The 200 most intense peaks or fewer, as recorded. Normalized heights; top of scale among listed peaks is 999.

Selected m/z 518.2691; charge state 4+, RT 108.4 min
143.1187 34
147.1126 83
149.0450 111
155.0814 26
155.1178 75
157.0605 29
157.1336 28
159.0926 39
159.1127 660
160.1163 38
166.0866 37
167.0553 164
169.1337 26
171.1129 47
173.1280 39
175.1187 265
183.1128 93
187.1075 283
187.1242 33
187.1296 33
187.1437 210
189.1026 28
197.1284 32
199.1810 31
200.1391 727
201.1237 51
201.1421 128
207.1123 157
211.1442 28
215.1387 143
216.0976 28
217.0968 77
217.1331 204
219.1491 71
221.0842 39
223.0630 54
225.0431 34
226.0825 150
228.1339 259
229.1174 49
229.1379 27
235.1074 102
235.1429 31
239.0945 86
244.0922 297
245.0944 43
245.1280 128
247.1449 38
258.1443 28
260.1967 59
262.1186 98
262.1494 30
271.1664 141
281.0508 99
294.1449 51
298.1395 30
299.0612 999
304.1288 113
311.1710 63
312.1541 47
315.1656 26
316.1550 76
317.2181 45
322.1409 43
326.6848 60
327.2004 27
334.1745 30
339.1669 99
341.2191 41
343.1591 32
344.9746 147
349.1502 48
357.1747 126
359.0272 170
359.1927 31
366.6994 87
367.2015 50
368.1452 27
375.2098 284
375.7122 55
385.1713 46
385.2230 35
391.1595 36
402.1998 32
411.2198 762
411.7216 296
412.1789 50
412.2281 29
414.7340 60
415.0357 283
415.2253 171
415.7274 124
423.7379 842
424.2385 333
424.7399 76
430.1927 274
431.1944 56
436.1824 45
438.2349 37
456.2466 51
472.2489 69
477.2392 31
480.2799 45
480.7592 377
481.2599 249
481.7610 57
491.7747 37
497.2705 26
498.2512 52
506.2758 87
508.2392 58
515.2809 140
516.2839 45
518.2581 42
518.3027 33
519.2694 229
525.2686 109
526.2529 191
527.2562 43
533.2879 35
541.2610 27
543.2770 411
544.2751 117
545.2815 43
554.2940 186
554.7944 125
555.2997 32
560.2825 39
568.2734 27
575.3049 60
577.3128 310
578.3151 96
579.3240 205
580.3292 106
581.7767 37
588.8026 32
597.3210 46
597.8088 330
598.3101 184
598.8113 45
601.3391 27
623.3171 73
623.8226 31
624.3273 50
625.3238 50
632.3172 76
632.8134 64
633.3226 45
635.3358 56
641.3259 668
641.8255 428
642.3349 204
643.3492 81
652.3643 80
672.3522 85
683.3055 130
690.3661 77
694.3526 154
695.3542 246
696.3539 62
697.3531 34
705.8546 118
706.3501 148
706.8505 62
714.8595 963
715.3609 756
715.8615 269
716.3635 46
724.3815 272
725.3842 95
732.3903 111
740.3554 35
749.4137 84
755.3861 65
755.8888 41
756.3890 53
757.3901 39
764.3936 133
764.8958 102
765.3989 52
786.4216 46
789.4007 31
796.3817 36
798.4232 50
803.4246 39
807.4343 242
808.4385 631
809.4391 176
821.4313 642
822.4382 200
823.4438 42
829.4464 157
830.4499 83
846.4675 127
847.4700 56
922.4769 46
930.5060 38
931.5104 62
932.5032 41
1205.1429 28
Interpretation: SVENIVFSSFNPPPSHRR (confident)
Molecular formula: C92H140N28O27; Calculated monoisotopic mass: 2069.0443 Da; Precursor mass error: +1.5 ppm; Bond coverage: 12 of 17; Neutral mass: 2069.047 Da; Residues whose order the peaks leave open: S1-V2, E3-N4, P14-R17
Peak annotations: a2 159.11, a2 isotope 160.12, y1 175.12, b2 187.11, NI-CO internal 200.14, VE-CO internal 201.12, NI-CO internal isotope 201.14, FS-CO internal 207.11, EN-CO internal 216.10, FS-H2O internal 217.10, VF-CO internal 219.15, EN-H2O internal 226.08, NI internal 228.13, VE internal 229.12, NI internal isotope 229.14, FS internal 235.11, EN internal 244.09, EN internal isotope 245.09, VF internal 247.14, FN internal 262.12, b3-H2O 298.14, FSS-H2O internal 304.13, FSS internal 322.14, y5++ 326.68, NIV internal 327.20, VFS internal 334.17, ENI-H2O internal 339.17, VEN internal 343.16, SFN internal 349.15, ENI internal 357.17, y6-NH3++ 366.70, y6-NH3++ isotope 367.20, y6++ 375.21, y6++ isotope 375.71, a4 402.20, b4-H2O 412.18, y7-H2O++ 414.73, y7-NH3++ 415.23, y7-NH3++ isotope 415.73, y7++ 423.74, y7++ isotope 424.24, y7++ 2nd isotope 424.74, b4 430.19, b4 isotope 431.19, SSFN internal 436.18, VENI internal 456.25, y8-NH3++ 472.25, y8++ 480.76, y8++ isotope 481.26, y8++ 2nd isotope 481.76, a5 515.28, a5 isotope 516.28, b5-H2O 525.27, b5-NH3 526.25, b5-NH3 isotope 527.26, b5 543.28, b5 isotope 544.28, b5 2nd isotope 545.28, y9++ 554.29, y9++ isotope 554.79, y9++ 2nd isotope 555.30, PPSHR internal 575.30, y10-H2O++ 588.80, y10++ 597.81, y10++ isotope 598.31, y10++ 2nd isotope 598.81, b6-NH3 625.32, y11-H2O++ 632.32, y11-H2O++ isotope 632.81, y5-NH3 635.34, y11++ 641.33, y11++ isotope 641.83, y5 652.36, PPPSHR internal 672.35, y12-H2O++ 705.85, y12-NH3++ 706.35, y12-NH3++ isotope 706.85, y12++ 714.86, y12++ isotope 715.36, y12++ 2nd isotope 715.86, y12++ 3rd isotope 716.36, y6-NH3 732.39, y6 749.41, y13-H2O++ 755.39, y13-H2O++ isotope 755.89, y13-H2O++ 2nd isotope 756.39, y13++ 764.39, y13++ isotope 764.90, y13++ 2nd isotope 765.40, y7-NH3 829.45, y7-NH3 isotope 830.45, y7 846.47, y7 isotope 847.47

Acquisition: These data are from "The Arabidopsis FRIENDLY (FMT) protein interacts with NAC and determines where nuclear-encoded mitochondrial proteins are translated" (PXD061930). The material is from Arabidopsis thaliana. Sample details: material: seedlings; time: 8 days growth, 6 h biotin labelling; medium: liquid medium; extract: streptavidin-purified biotinylated proteins, on-bead trypsin digest. Proteins were cut into peptides with trypsin. Spectra from Q Exactive Plus.